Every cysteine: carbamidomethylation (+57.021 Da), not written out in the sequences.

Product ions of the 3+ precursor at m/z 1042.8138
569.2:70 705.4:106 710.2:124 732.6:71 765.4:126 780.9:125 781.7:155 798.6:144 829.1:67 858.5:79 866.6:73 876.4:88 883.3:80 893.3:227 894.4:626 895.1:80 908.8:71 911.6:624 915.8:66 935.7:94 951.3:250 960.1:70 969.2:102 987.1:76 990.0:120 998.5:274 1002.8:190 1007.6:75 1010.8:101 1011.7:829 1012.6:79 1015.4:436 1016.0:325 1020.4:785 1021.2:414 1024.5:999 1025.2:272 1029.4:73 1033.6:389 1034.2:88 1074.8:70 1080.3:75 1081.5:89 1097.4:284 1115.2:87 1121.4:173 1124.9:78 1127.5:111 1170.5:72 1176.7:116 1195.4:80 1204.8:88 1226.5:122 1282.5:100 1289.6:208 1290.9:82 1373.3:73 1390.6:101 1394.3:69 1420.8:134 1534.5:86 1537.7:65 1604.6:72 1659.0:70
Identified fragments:
m/z 1195.4: y11
m/z 1537.7: y14
m/z 1015.4: y18²⁺
m/z 1121.4: y20²⁺
m/z 998.5: b9
m/z 1097.4: b10
m/z 1226.5: b11
m/z 1289.6: b23²⁺
m/z 1390.6: b25²⁺
m/z 1115.2: b20-H2O²⁺
m/z 951.3: y9 or y17²⁺
Shortlist:
#1 ANIDDQVELVEM(ox)DTDINDEAFALAMAEK (confidence 0.85)
PTMs: oxidation on M12 | Calculated mass: 3125.4057 Da | Bond coverage: 8 of 27 | Species: Acetobacterium wieringae | Stretches of unproven order: A1-E8, M12-T14, D15-N17, D18-L23, A24-M25, A26-K28

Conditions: The study covers Acetobacterium wieringae and Anaerotignum neopropionicum DSM 3847. The sample: strain: Acetobacterium wieringae strain JM + Anaerotignum neopropionicum DSM 3847; material: cell pellet; treatment: carbon monoxide with 20 mM acetate; medium: basal medium with 1 mM formate, 0.1 g/L yeast extract, 20 mM acetate, CO/N2/CO2 (50:30:20) headspace; time: day 15; extract: SDS lysate, in-gel trypsin digest; fraction: gel slice 2. Proteolysis: trypsin. Setup: LTQ Orbitrap, CID. Fragment masses are of low resolution, good to about 0.5 m/z.